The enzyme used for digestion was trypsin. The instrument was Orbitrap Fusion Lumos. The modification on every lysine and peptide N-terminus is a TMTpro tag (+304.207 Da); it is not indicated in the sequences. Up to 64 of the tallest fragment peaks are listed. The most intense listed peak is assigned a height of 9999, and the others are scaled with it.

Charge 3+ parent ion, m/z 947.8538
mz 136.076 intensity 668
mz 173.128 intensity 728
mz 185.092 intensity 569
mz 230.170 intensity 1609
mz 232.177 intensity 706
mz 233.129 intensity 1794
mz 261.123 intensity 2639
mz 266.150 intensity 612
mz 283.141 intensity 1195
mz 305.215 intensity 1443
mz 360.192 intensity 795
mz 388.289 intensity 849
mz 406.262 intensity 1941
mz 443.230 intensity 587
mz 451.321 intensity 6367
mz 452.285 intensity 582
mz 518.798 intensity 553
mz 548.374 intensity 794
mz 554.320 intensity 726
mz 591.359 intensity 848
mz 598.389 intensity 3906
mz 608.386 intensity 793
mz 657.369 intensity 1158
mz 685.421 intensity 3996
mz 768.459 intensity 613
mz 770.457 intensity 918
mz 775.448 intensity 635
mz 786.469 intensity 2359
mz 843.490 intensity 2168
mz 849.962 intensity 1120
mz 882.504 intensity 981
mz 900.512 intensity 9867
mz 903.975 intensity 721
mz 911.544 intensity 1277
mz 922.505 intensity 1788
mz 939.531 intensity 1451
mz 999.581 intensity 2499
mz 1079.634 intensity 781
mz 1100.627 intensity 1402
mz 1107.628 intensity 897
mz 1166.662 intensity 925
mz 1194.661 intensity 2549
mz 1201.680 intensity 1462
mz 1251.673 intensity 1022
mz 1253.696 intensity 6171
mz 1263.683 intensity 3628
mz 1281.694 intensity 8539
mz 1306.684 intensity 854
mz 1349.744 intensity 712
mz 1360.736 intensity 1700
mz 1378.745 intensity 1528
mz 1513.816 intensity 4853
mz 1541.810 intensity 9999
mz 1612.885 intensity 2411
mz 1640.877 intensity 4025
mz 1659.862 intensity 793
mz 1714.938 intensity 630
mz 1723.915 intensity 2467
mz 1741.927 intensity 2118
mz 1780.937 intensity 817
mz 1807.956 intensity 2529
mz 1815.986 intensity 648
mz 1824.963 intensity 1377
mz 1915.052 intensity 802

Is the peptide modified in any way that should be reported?
Nope.

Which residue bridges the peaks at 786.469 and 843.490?
Here the gap is 57.021, a match for glycine (G) with its residue mass of 57.021.

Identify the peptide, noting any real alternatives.
FRPSFPASSPYVTTVGGTSFK
Confidence: near certain, 99%
Close rivals: none in contention

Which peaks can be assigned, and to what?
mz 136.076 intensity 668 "imm(Y)"
mz 173.128 intensity 728 "?"
mz 185.092 intensity 569 "internal PS"
mz 230.170 intensity 1609 "?"
mz 232.177 intensity 706 "?"
mz 233.129 intensity 1794 "internal PY-CO"
mz 261.123 intensity 2639 "internal PY"
mz 266.150 intensity 612 "?"
mz 283.141 intensity 1195 "?"
mz 305.215 intensity 1443 "tag ion"
mz 360.192 intensity 795 "internal PYV"
mz 388.289 intensity 849 "?"
mz 406.262 intensity 1941 "?"
mz 443.230 intensity 587 "?"
mz 451.321 intensity 6367 "y1"
mz 452.285 intensity 582 "b1"
mz 518.798 intensity 553 "b6^2+"
mz 548.374 intensity 794 "?"
mz 554.320 intensity 726 "b7^2+"
mz 591.359 intensity 848 "b2-NH3"
mz 598.389 intensity 3906 "y2"
mz 608.386 intensity 793 "b2"
mz 657.369 intensity 1158 "?"
mz 685.421 intensity 3996 "y3"
mz 768.459 intensity 613 "y4-H2O"
mz 770.457 intensity 918 "?"
mz 775.448 intensity 635 "b4-NH3"
mz 786.469 intensity 2359 "y4"
mz 843.490 intensity 2168 "y5"
mz 849.962 intensity 1120 "?"
mz 882.504 intensity 981 "y6-H2O"
mz 900.512 intensity 9867 "y6"
mz 903.975 intensity 721 "?"
mz 911.544 intensity 1277 "a5"
mz 922.505 intensity 1788 "b5-NH3"
mz 939.531 intensity 1451 "b5"
mz 999.581 intensity 2499 "y7"
mz 1079.634 intensity 781 "a7"
mz 1100.627 intensity 1402 "y8"
mz 1107.628 intensity 897 "b7"
mz 1166.662 intensity 925 "a8"
mz 1194.661 intensity 2549 "b8"
mz 1201.680 intensity 1462 "y9"
mz 1251.673 intensity 1022 "?"
mz 1253.696 intensity 6171 "a9"
mz 1263.683 intensity 3628 "b9-H2O"
mz 1281.694 intensity 8539 "b9"
mz 1306.684 intensity 854 "?"
mz 1349.744 intensity 712 "?"
mz 1360.736 intensity 1700 "b10-H2O"
mz 1378.745 intensity 1528 "b10"
mz 1513.816 intensity 4853 "a11"
mz 1541.810 intensity 9999 "b11"
mz 1612.885 intensity 2411 "a12"
mz 1640.877 intensity 4025 "b12"
mz 1659.862 intensity 793 "?"
mz 1714.938 intensity 630 "?"
mz 1723.915 intensity 2467 "b13-H2O"
mz 1741.927 intensity 2118 "b13"
mz 1780.937 intensity 817 "?"
mz 1807.956 intensity 2529 "?"
mz 1815.986 intensity 648 "?"
mz 1824.963 intensity 1377 "b14-H2O"
mz 1915.052 intensity 802 "?"

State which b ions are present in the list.
b1, b2, b5, b6, b7, b8, b9, b10, b11, b12 and b13.

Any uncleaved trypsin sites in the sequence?
No missed sites.

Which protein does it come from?
Tripeptidyl-peptidase 1 (Tpp1, O89023), residues 373 to 393 (other genes whose proteins hold it: 1).